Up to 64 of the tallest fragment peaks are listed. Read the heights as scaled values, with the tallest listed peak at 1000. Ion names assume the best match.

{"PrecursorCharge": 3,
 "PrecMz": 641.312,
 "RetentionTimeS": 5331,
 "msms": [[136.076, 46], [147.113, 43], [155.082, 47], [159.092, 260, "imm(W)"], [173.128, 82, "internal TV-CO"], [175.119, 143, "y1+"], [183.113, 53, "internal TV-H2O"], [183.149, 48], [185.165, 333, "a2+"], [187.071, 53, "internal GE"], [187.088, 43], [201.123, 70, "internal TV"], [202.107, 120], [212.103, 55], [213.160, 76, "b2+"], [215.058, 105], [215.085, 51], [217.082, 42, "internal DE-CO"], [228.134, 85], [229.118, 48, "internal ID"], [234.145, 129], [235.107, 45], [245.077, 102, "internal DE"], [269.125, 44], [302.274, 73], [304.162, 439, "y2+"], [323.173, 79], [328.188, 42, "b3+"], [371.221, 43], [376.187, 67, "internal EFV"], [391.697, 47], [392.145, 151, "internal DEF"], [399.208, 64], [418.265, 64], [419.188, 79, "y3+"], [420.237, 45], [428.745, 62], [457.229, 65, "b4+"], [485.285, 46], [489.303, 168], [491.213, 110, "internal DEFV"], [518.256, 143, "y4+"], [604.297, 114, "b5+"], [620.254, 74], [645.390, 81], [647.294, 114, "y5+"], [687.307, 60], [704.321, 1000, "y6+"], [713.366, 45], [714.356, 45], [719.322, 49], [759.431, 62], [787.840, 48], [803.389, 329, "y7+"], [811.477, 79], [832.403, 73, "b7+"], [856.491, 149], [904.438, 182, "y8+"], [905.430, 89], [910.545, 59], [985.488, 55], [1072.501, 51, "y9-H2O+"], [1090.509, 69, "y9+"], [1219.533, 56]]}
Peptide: VIDEFVEWTVGEVDER
How sure: confident, 99%
Lower-ranked matches: none in contention
Mods: none
Intensity explained: 63%
From protein: Uncharacterized protein (Esi_0083_0067, D7G7I4)
Protein positions: 117-132
Taxon: Ectocarpus siliculosus

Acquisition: Derived from Ectocarpus siliculosus. The sample: strain: Ec32; material: histones from isolated nuclei; extract: acid-extracted histones, SDS-PAGE gel band, protease digest. Peptides were generated by digestion with trypsin. The mass spectrometer used was Q Exactive HF-X, with HCD as the fragmentation method.